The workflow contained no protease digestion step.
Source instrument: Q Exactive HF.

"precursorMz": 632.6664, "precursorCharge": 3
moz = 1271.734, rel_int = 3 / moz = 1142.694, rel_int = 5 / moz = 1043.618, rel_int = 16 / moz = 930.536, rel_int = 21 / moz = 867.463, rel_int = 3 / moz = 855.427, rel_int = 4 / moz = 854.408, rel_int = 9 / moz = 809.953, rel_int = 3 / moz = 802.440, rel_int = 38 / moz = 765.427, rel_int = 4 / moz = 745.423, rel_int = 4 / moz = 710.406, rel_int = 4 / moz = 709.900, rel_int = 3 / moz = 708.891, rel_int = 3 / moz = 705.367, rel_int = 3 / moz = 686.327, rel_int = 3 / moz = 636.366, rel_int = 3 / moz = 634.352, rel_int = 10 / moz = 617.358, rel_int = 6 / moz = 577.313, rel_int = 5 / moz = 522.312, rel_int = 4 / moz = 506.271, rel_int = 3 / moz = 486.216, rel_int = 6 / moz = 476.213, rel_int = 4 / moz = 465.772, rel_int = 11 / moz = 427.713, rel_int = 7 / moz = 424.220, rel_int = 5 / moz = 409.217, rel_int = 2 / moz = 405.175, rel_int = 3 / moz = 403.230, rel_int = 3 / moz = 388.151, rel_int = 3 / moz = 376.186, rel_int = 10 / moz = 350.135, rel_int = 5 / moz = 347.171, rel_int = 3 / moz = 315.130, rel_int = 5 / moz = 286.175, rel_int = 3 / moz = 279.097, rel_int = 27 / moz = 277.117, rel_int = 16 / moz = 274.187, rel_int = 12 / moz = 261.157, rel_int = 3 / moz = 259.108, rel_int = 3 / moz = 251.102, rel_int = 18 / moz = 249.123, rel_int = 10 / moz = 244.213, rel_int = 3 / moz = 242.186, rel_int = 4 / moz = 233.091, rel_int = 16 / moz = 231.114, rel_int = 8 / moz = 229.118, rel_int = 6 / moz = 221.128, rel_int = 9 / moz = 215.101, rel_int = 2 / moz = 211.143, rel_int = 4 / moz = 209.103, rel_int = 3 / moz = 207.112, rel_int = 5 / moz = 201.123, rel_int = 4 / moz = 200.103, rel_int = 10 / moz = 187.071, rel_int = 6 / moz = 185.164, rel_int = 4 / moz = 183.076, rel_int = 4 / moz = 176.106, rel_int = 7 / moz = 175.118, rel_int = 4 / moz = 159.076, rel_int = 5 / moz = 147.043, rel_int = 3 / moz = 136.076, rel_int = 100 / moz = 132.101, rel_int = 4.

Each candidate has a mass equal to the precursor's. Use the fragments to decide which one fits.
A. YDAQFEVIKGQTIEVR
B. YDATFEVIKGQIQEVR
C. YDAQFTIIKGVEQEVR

A, YDAQFEVIKGQTIEVR. Matched b and y ion counts: 16 for A, 5 for B and 8 for C.

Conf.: 99%
Assignments: 136.076 is imm Y | 802.440 is y7 | 279.097 is b2 | 930.536 is y8 | 251.102 is a2 | 277.117 is int(FE) | 1043.618 is y9 | 274.187 is y2 | 465.772 is y8²⁺ | 249.123 is int(FE-CO) | 200.103 is int(AQ) | 376.186 is int(FEV) | 187.071 is int(DA) | 617.358 is y5 | 229.118 is int(EV) | 159.076 is int(DA-CO) | 350.135 is b3 | 315.130 is int(DAQ) | 1142.694 is y10 | 175.118 is y1 | 201.123 is int(EV-CO) | 745.423 is y6 | 242.186 is int(IK) | 476.213 is int(AQFE) | 765.427 is y13-NH3²⁺ | 710.406 is y12²⁺ M+1 | 522.312 is y9²⁺ | 709.900 is y12²⁺ | 1271.734 is y11 | 405.175 is int(QFE) | 636.366 is y11²⁺ | 347.171 is int(AQF) | 403.230 is y3 | 259.108 is int(FE-H2O)